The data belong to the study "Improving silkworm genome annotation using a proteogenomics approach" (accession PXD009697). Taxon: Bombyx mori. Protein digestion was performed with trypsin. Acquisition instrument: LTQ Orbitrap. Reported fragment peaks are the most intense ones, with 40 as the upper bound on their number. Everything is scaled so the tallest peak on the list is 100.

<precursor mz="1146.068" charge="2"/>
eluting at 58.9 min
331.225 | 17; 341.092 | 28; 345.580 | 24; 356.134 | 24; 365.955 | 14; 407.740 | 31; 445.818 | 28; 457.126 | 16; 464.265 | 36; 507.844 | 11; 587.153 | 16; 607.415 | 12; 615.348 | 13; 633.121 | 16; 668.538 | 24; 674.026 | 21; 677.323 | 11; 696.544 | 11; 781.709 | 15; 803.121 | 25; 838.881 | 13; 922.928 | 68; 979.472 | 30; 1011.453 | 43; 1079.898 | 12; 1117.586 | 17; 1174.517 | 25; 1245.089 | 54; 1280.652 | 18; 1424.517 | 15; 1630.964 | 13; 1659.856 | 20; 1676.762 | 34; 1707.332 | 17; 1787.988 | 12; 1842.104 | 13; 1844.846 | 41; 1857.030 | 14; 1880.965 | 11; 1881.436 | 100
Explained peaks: [(1011.45, "y8+"), (1174.52, "y9+ +Y"), (1676.76, "y13+"), (838.88, "y13++"), (1844.85, "y15+ +PA"), (922.93, "y15++"), (979.47, "y16++ +L"), (615.35, "b6+"), (1117.59, "b10+"), (1280.65, "b11+ +Y")]
Potential peptides:
1. GLYLPAPYEIYPYFFVDSH [0.80]